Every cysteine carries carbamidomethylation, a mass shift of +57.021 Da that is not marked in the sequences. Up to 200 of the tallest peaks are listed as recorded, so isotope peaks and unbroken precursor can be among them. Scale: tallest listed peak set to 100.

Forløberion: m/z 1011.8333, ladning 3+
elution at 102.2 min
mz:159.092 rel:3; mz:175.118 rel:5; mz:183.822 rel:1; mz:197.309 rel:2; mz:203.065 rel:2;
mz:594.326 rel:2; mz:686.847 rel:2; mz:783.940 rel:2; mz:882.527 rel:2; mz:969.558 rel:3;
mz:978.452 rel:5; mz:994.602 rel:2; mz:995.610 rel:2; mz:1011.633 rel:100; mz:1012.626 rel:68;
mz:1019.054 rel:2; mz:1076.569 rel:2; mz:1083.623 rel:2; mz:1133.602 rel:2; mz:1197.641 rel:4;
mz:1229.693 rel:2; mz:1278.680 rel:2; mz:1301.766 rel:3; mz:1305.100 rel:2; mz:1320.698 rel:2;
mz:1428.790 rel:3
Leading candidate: SDSSTYELDTIQQHQAFLSSLHASVLR (strong)
Theoretical neutral mass: 3032.4839 Da | Mass error: -1.9 ppm | Intensity explained: 9% | Cleavages seen: 7 of 26 | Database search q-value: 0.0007 | Protein match: Membrane-associated phosphatidylinositol transfer protein 2 (PITPNM2, Q9BZ72) | Location: 666-692 | Species: Homo sapiens | Measured neutral mass: 3032.478 Da | Order not shown by the fragments: S1-D2, S3-T5, Y6-H14, Q15-A16, F17-L18, S20-L26
Peaks accounted for:
175.118 → y1
969.558 → y9
1428.790 → y13
203.065 → b2
1229.693 → y11
882.527 → y8
1278.680 → y22++

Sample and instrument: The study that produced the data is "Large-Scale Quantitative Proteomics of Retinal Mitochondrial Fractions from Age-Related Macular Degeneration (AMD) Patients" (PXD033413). The origin of the sample is Homo sapiens. The sample: material: retinal pigment epithelium, organelle-enriched fraction; clinical group: no AMD (Minnesota Grading System stage 1). Proteolysis: trypsin. These spectra were measured on Orbitrap Fusion Lumos.